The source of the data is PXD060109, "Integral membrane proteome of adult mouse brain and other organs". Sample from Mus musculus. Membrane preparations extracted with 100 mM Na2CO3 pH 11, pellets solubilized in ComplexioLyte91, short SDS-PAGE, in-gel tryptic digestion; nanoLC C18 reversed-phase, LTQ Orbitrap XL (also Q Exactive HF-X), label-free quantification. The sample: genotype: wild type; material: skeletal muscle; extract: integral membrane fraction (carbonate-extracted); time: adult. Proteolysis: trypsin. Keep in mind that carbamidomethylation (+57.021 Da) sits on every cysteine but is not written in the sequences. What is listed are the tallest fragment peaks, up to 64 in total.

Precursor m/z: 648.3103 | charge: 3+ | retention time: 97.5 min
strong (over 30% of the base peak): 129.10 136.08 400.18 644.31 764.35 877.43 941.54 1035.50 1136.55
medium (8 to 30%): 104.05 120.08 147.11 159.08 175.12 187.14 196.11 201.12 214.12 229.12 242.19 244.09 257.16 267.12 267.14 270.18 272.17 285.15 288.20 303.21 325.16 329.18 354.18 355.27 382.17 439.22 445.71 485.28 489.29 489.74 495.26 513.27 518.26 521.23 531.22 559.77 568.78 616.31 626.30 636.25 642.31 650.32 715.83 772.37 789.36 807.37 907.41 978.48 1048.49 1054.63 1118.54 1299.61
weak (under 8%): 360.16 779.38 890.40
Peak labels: Imm-M = 104.05; a1+ = 129.10; Imm-Y = 136.08; y1+ = 147.11; internal-TG = 159.08; b2-H2O+ = 196.11; internal-DI-CO = 201.12; b2+ = 214.12; internal-DI = 229.12; internal-GAD = 244.09; a3+ = 257.16; b3-H2O+ = 267.14; b3+ = 285.15; y2+ = 303.21; y4++ = 325.16; internal-DIM = 360.16; b4-H2O+ = 382.17; b4+ = 400.18; y6++ = 439.22; b8-H2O++ = 445.71; y3+ = 489.29; y7++ = 489.74; b5-H2O+ = 495.26; b5+ = 513.27; y8++ = 518.26; y9-H2O++ = 559.77; y9++ = 568.78; a6+ = 616.31; b6-H2O+ = 626.30; precursor-H2O+++ = 642.31; b6+ = 644.31; y10++ = 650.32; y11++ = 715.83; y5+ = 764.35; y12++ = 772.37; a7+ = 779.38; b7-H2O+ = 789.36; b7+ = 807.37; y6+ = 877.43; b8-H2O+ = 890.40; y7+ = 978.48; y8+ = 1035.50; b10-H2O+ = 1048.49; y9-H2O+ = 1118.54; y9+ = 1136.55; y10+ = 1299.61
Candidates:
1. [+27.9949]-KGADIMYTGTLDCWRK: 0.90
Mods: formylation on the N-terminus
Theoretical neutral mass: 1941.9077 Da
Error: +0.7 ppm
Bonds covered: 14 of 15
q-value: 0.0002